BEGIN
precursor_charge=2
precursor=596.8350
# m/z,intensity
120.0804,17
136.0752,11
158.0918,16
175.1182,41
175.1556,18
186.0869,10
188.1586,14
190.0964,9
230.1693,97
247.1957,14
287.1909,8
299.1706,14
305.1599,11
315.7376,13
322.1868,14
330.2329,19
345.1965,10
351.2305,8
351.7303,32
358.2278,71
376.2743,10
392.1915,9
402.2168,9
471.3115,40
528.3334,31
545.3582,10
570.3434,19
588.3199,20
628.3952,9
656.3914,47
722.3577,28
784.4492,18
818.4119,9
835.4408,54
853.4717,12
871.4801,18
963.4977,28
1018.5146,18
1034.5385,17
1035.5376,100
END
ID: (+229.16)-QLGQQSFR
Probability correct: 99%
Share of listed intensity explained: 63%; Cleavages seen: 7 of 7; Source protein: Serine/threonine-protein kinase SIK3 (Sik3, Q6P4S6); Protein positions: 630-637; Residues whose order the peaks leave open: none
Peak annotations: 120.0804 immonium F; 158.0918 y1-NH3; 175.1182 y1; 186.0869 int. GQ; 230.1693 intact tag; 299.1706 int. LGQ; 305.1599 y2-NH3; 322.1868 y2; 330.2329 a1; 358.2278 b1; 392.1915 y3-NH3; 471.3115 b2; 528.3334 b3; 588.3199 prec-NH3 2+; 628.3952 a4; 656.3914 b4; 722.3577 y6; 784.4492 b5; 818.4119 y7-NH3; 835.4408 y7; 853.4717 b6-H2O; 871.4801 b6

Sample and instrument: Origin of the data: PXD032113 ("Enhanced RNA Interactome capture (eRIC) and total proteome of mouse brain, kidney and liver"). Origin (species): Mus musculus. Recorded for this sample: strain: C57BL/6J; genotype: wild type. Protease used: trypsin. For these measurements the instrument was Orbitrap Fusion Lumos.